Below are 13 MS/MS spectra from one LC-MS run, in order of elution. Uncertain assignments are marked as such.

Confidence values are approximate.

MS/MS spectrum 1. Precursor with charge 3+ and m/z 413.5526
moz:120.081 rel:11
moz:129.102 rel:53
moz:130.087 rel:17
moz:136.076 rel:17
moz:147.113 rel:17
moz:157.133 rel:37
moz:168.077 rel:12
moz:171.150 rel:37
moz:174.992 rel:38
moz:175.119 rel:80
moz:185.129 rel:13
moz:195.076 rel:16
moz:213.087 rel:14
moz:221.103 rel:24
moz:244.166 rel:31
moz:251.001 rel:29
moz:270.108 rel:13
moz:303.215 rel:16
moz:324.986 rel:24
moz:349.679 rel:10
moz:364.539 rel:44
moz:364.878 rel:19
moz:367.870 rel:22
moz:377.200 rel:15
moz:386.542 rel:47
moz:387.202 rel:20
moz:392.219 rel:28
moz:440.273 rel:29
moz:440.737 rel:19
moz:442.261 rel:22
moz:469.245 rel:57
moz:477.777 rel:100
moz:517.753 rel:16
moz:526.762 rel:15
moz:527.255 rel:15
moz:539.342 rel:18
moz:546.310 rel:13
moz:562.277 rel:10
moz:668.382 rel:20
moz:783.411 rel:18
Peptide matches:
* LADGPDEVHKR at M+2 - very high, 99%
Modifications: none
Matched intensity: 34%
Backbone bonds with an ion: 10 of 10
Precursor neutral mass: 1237.636 Da (M+2 peak)
Order not fixed by the main ion series: none
Ion assignments:
157.13,a2
175.12,y1
185.13,b2
270.11,internal DGP
303.22,y2
440.27,y3
440.74,y7²⁺
469.25,y8²⁺
517.75,y9-H2O²⁺
526.76,y9²⁺
539.34,y4
562.28,y10²⁺
668.38,y5
783.41,y6

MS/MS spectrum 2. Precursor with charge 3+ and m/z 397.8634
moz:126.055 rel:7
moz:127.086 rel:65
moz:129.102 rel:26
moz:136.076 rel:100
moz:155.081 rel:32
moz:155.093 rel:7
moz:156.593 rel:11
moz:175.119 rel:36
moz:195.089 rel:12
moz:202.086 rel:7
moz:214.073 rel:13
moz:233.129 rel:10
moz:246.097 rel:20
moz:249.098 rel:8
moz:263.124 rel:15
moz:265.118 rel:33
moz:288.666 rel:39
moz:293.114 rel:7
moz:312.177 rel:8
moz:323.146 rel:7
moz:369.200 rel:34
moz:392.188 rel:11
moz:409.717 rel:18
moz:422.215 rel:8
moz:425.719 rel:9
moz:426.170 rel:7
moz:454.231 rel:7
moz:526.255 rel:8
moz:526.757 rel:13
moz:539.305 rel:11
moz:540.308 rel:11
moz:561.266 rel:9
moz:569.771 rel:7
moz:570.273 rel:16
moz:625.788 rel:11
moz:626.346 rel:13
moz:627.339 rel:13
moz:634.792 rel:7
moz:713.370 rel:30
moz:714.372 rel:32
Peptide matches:
* GPEGQELAAYR at M+1 - very low, 20%
* GGQITGGTSQER at M+1 - very low, 5%
Precursor neutral mass: 1190.568 Da (M+1 peak)
Ion assignments (best match):
127.09,a2
136.08,imm Y
155.08,b2
175.12,y1
288.67,y5-NH3²⁺
392.19,y3-NH3
425.72,y7²⁺
454.23,y8²⁺

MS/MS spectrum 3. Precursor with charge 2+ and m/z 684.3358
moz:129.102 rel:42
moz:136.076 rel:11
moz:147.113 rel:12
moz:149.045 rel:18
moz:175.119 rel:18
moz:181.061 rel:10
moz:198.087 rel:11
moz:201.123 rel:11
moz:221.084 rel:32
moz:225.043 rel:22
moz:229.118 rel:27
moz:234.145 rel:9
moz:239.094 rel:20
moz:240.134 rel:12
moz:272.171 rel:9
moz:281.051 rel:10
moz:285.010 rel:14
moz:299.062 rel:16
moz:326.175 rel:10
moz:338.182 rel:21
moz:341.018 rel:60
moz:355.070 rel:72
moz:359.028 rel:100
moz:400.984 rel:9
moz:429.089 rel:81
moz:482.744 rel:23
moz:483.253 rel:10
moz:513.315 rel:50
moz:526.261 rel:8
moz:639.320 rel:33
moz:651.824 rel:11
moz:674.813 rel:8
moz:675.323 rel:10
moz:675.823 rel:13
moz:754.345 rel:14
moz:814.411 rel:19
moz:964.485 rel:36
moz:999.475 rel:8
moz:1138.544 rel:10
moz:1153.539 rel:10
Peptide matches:
* IDSSPLDGPNHSK at M+1 - very high, 99%
Modifications: none
Matched intensity: 27%
Backbone bonds with an ion: 7 of 12
Precursor neutral mass: 1366.657 Da (M+1 peak)
Order not fixed by the main ion series: I1-D2, P5-L6, G8-H11
Ion assignments:
129.10,y1-H2O
147.11,y1
201.12,a2
229.12,b2
234.15,y2
482.74,y9²⁺
526.26,y10²⁺
639.32,y6
675.32,prec-NH3²⁺
675.82,prec-NH3²⁺ M+1
754.35,y7
964.49,y9
1138.54,y11

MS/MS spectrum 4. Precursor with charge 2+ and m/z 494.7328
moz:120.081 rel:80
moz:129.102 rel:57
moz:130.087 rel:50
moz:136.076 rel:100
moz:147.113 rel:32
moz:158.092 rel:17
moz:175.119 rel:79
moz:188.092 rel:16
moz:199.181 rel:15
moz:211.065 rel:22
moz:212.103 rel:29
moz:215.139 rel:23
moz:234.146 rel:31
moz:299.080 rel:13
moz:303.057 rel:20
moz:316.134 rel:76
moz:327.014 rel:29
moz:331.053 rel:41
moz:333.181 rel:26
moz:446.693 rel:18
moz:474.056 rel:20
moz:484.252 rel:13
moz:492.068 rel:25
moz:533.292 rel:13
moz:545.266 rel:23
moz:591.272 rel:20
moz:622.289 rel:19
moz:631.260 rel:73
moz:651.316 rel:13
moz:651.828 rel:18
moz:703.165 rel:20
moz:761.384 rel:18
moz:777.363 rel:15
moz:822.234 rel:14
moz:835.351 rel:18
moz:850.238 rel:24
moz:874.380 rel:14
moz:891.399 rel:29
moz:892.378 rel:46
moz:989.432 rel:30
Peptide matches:
* PNEDAEVSK - very high, 99%
Modifications: none
Matched intensity: 22%
Backbone bonds with an ion: 5 of 8
Precursor neutral mass: 987.451 Da
Order not fixed by the main ion series: E3-D4, A5-V7
Ion assignments:
129.10,y1-H2O
130.09,y1-NH3
147.11,y1
212.10,b2
234.15,y2
533.29,y5
777.36,y7
874.38,y8-NH3
891.40,y8

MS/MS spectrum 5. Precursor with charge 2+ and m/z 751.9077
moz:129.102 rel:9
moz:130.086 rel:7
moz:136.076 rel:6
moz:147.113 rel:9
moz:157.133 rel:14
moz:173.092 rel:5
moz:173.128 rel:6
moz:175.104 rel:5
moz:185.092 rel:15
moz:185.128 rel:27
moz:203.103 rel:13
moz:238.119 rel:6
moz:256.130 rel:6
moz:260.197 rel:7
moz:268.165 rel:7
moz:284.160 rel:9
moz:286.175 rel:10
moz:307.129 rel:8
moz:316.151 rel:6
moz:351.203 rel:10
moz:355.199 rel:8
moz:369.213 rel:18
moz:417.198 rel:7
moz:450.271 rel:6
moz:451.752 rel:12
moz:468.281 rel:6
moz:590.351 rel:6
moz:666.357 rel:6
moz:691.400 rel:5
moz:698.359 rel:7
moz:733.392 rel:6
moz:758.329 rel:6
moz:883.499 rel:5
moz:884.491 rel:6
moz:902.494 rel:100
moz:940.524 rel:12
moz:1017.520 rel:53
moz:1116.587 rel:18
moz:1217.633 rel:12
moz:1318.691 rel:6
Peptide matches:
* IATTVDPNTSTAALK - very high, 99%
Modifications: none
Matched intensity: 77%
Backbone bonds with an ion: 9 of 14
Precursor neutral mass: 1501.801 Da
Order not fixed by the main ion series: I1-A2, P7-N8, S10-A13
Ion assignments:
129.10,y1-H2O
130.09,y1-NH3
147.11,y1
157.13,a2
173.09,internal AT
185.09,internal TT-H2O
185.13,b2
203.10,internal TT
260.20,y2
268.17,b3-H2O
286.18,b3
316.15,internal TVD
369.21,b4-H2O
417.20,internal TTVD
451.75,y9²⁺
468.28,b5-H2O
590.35,y6
691.40,y7
884.49,y9-H2O
902.49,y9
1017.52,y10
1116.59,y11
1217.63,y12
1318.69,y13

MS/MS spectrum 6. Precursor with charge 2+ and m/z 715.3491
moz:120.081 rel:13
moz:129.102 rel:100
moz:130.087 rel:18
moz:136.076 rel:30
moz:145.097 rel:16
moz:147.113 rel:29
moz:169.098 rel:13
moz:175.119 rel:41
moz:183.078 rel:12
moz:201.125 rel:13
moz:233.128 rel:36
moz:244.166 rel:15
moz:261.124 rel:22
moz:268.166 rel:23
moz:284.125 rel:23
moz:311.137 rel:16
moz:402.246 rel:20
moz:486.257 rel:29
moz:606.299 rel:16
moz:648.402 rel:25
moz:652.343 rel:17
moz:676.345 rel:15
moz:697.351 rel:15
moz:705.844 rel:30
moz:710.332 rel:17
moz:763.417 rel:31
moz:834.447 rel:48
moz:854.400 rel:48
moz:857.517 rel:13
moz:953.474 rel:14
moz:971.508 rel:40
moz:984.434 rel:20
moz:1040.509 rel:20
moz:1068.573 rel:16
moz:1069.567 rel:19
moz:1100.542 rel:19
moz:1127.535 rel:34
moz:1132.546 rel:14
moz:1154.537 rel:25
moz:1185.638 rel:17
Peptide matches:
* EAQEHADFVGGLR at M+1 - very high, 99%
Modifications: none
Matched intensity: 32%
Backbone bonds with an ion: 6 of 12
Precursor neutral mass: 1428.684 Da (M+1 peak)
Order not fixed by the main ion series: E1-Q3, D7-V9, G10-L12
Ion assignments:
120.08,imm F
175.12,y1
183.08,b2-H2O
311.14,b3-H2O
402.25,y4
486.26,y9²⁺
606.30,y11-NH3²⁺
705.84,prec-H2O²⁺
763.42,y7
834.45,y8
971.51,y9
1100.54,y10

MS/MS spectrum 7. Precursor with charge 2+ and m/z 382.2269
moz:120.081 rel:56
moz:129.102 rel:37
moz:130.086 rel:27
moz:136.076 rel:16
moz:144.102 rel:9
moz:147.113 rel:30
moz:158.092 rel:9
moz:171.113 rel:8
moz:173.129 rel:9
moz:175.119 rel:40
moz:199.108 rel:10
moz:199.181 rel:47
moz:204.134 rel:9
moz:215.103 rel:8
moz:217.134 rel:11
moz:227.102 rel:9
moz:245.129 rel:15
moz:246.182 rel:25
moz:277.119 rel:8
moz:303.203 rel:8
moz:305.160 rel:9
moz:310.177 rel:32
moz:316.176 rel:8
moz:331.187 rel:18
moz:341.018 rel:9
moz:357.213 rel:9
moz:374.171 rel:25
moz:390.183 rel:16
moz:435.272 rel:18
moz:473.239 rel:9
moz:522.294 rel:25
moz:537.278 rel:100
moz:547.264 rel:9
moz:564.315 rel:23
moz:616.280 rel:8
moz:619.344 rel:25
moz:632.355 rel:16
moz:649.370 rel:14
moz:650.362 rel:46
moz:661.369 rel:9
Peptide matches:
* LGFAAVGK at M+1 - high, 85%
* LGASLFR - very low, 10%
Modifications: none
Matched intensity: 24%
Backbone bonds with an ion: 5 of 7
Precursor neutral mass: 762.439 Da (M+1 peak)
Order not fixed by the main ion series: F3-A5
Ion assignments (best match):
120.08,imm F
129.10,y1-H2O
130.09,y1-NH3
147.11,y1
171.11,b2
204.13,y2
303.20,y3
357.21,y4-NH3
649.37,y7

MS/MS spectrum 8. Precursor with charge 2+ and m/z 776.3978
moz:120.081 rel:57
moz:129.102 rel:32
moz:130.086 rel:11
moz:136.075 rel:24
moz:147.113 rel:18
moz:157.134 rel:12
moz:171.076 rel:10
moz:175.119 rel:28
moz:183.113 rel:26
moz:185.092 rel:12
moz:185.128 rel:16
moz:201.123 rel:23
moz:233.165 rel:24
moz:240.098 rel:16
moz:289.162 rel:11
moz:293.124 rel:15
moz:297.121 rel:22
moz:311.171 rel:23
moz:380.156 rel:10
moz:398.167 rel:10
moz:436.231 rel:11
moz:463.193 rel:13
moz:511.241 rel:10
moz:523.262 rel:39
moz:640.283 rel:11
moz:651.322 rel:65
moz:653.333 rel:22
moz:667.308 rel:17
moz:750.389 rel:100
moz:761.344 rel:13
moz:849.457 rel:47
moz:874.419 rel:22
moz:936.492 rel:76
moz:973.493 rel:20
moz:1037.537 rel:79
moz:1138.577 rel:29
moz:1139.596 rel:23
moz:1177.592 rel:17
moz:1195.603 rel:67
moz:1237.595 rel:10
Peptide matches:
* LAETYVLDEQNQK at M+1 - high, 85%
Modifications: none
Matched intensity: 16%
Backbone bonds with an ion: 6 of 12
Precursor neutral mass: 1550.781 Da (M+1 peak)
Order not fixed by the main ion series: L1-A2, T4-Y5, D8-Q12
Ion assignments:
129.10,y1-H2O
130.09,y1-NH3
136.08,imm Y
147.11,y1
157.13,a2
185.13,b2
761.34,y6
874.42,y7
973.49,y8
1237.60,y10

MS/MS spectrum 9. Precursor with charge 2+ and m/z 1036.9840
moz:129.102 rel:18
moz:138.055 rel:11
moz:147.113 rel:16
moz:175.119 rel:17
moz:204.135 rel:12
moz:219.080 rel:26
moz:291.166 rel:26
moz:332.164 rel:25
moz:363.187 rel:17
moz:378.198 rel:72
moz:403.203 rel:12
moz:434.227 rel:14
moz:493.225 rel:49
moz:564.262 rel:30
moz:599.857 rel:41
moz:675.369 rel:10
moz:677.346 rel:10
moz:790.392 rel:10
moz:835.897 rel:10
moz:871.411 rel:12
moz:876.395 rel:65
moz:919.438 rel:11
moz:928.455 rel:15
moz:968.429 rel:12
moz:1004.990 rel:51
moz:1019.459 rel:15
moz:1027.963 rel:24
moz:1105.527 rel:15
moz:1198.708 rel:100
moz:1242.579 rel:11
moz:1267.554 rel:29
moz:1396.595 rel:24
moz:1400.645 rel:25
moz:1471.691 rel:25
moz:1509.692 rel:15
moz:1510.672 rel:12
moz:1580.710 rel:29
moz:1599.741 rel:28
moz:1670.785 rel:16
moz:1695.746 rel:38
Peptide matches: unassigned
Precursor neutral mass: 2071.953 Da

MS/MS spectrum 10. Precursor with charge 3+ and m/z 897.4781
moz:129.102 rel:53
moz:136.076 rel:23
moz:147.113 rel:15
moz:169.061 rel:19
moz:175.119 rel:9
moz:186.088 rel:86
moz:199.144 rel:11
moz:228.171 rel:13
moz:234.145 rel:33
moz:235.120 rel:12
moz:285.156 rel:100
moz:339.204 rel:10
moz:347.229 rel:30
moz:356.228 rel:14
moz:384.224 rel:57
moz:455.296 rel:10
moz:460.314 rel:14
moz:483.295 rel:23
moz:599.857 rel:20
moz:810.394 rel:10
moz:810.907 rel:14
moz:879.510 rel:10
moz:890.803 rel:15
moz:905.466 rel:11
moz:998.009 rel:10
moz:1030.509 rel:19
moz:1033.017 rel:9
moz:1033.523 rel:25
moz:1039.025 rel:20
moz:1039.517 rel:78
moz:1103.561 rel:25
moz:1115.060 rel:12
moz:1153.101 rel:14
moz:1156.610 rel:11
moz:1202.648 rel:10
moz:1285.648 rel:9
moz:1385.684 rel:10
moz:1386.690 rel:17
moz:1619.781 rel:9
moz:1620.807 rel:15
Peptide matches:
* GQVVVKPGTTTPHTEFEGQ[+0.9840]AYILSK at M+2 - moderate, 70%
* GQVVVKPGTTTPHTEFEGQAYILSK at M+3 - very low, 20%
Precursor neutral mass: 2689.412 Da (M+2 peak)
Ion assignments (best match):
129.10,y1-H2O
136.08,imm Y
147.11,y1
169.06,b2-NH3
186.09,b2
199.14,internal VV
228.17,internal VK
234.15,y2
235.12,internal PH
285.16,b3
339.20,y6-NH3²⁺
347.23,y3
384.22,b4
460.31,y4
483.30,b5
810.91,y14²⁺
890.80,prec-H2O³⁺
998.01,b19²⁺
1030.51,y19-H2O²⁺
1033.52,b20²⁺
1039.52,y19²⁺
1103.56,y20²⁺
1115.06,b21²⁺
1153.10,y21²⁺
1156.61,y10
1202.65,y22²⁺
1285.65,y11
1386.69,y12
1620.81,y14

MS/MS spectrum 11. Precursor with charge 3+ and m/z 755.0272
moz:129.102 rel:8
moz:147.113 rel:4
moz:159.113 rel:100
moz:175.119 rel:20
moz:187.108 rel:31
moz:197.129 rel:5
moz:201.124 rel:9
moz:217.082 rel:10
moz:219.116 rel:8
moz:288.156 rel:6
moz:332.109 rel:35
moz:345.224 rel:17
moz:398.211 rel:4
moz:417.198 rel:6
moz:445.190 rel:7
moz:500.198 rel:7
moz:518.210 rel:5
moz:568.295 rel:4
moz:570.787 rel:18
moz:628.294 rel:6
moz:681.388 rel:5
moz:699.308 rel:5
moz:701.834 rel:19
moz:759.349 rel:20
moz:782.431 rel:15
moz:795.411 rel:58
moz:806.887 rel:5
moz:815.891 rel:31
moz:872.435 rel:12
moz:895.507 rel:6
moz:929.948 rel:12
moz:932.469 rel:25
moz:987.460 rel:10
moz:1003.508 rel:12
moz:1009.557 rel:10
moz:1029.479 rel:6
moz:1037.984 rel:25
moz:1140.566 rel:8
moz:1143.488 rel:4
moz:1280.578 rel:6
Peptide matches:
* SVTDDILDFDHAHPTHDVAR at M+2 - very high, 99%
Modifications: none
Matched intensity: 85%
Backbone bonds with an ion: 13 of 19
Precursor neutral mass: 2262.060 Da (M+2 peak)
Order not fixed by the main ion series: S1-V2, F9-D10, P14-D17, V18-A19
Ion assignments:
159.11,a2
175.12,y1
187.11,b2
201.12,internal VT
217.08,internal TD
288.16,b3
332.11,internal TDD
345.22,y3
398.21,y7²⁺
445.19,internal TDDI
500.20,b5-H2O
518.21,b5
570.79,y10²⁺
701.83,y12²⁺
759.35,y13²⁺
795.41,y7
806.89,y14-H2O²⁺
815.89,y14²⁺
872.44,y15²⁺
929.95,y16²⁺
932.47,y8
987.46,y17²⁺
1003.51,y9
1029.48,y18-NH3²⁺
1037.98,y18²⁺
1140.57,y10

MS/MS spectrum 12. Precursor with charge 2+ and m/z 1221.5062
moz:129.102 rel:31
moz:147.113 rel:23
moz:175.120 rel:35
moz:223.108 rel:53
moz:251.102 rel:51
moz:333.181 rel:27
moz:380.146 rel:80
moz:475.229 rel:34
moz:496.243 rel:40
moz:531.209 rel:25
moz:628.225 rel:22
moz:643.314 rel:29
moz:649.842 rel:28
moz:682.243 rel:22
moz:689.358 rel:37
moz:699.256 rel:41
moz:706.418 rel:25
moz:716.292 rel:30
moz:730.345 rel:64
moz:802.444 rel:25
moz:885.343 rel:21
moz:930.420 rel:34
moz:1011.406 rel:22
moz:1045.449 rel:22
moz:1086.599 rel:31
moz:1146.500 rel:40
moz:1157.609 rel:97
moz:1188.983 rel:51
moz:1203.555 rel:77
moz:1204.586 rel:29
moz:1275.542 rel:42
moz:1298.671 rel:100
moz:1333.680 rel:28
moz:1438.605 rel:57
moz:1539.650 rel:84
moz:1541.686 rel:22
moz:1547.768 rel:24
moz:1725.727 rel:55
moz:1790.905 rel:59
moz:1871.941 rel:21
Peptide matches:
* ATDNENAWTYETDAESFYADK at M+1 - very high, 99%
Modifications: none
Matched intensity: 42%
Backbone bonds with an ion: 13 of 20
Precursor neutral mass: 2440.998 Da (M+1 peak)
Order not fixed by the main ion series: A1-E5, N6-A7, A14-E15, A19-D20
Ion assignments:
129.10,y1-H2O
147.11,y1
333.18,y3
496.24,y4
531.21,b5
628.23,b6-NH3
643.31,y5
699.26,b7-NH3
716.29,b7
730.35,y6
885.34,b8-NH3
930.42,y8
1045.45,y9
1146.50,y10
1275.54,y11
1438.61,y12
1539.65,y13
1725.73,y14

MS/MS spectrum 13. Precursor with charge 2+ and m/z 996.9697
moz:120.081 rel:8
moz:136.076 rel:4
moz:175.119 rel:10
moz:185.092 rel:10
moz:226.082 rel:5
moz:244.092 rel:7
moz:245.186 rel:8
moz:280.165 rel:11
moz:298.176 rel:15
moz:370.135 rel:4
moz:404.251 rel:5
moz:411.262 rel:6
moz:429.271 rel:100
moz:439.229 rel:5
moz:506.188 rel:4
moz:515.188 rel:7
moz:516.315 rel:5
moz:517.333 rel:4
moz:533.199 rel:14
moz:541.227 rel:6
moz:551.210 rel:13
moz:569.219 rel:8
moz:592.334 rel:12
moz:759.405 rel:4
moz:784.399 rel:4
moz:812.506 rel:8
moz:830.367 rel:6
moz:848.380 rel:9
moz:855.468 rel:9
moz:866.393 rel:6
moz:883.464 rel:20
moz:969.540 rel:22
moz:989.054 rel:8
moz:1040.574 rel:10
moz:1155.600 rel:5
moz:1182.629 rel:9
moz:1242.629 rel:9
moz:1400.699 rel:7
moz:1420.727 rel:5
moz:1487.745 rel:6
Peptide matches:
* ENFNSGTSDAPIQDLIDR at M+1 - high, 85%
* ENFN[+0.9840]SGTSDAPIQDLIDR - very low, 10%
Modifications: none
Matched intensity: 26%
Backbone bonds with an ion: 10 of 17
Precursor neutral mass: 1991.925 Da (M+1 peak)
Order not fixed by the main ion series: E1-N2, F3-N4, G6-T7, P11-I12, Q13-D14, L15-D17
Ion assignments (best match):
120.08,imm F
175.12,y1
226.08,b2-H2O
244.09,b2
516.32,y4
759.41,y6
855.47,y7-NH3
969.54,y8
1040.57,y9
1155.60,y10
1242.63,y11
1400.70,y13
1487.75,y14

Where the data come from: The digestion used trypsin. Instrument = Q Exactive HF; fragmentation = HCD.